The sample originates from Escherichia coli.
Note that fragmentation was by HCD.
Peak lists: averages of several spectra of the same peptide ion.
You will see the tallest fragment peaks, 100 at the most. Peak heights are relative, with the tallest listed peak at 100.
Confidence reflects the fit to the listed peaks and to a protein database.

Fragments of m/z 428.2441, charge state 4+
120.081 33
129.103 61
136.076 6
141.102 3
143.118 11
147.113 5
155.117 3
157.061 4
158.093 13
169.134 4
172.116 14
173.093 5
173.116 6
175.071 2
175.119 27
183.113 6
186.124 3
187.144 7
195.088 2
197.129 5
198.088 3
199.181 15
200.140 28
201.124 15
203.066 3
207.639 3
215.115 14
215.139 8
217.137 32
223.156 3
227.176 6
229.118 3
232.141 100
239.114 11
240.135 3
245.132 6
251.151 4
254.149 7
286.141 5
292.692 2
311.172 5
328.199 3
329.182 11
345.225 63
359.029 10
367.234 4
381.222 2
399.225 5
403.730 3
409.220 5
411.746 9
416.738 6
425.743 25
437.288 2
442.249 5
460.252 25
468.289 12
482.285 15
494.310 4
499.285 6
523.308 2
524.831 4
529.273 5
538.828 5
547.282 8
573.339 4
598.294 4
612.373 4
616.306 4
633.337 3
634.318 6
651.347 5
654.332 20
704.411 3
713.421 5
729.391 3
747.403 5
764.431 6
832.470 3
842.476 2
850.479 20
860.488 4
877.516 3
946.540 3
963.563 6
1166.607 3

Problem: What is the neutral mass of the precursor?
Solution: 1708.947 Da, obtained as 4 × (m/z − 1.00728).

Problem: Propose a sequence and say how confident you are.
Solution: AKELGITHIISSDLGR
How sure: 0.99

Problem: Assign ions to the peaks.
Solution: int SS-H2O 157.061; y1-NH3 158.093; y3(2+) 173.116; int SS 175.071; y1 175.119; b2-NH3 183.113; int IT-CO 187.144; int IT-H2O 197.129; int II-CO 199.181; b2 200.140; int IS 201.124; int SD 203.066; y2-NH3 215.115; int IT 215.139; int HI-CO 223.156; int II 227.176; int DL 229.118; y2 232.141; int TH 239.114; int HI 251.151; int DLG 286.141; b3-H2O 311.172; y3-NH3 328.199; b3 329.182; y3 345.225; int GITH 409.220; b8-H2O(2+) 416.738; b8(2+) 425.743; y4 460.252; b9(2+) 482.285; b5 499.285; y5-H2O 529.273; b10(2+) 538.828; y5 547.282; b11-H2O(2+) 573.339; b6 612.373; y6-H2O 616.306; y6 634.318; b7 713.421; y7-H2O 729.391; y7 747.403; b8-H2O 832.470; y8-H2O 842.476; b8 850.479; y8 860.488; b9-NH3 946.540; b9 963.563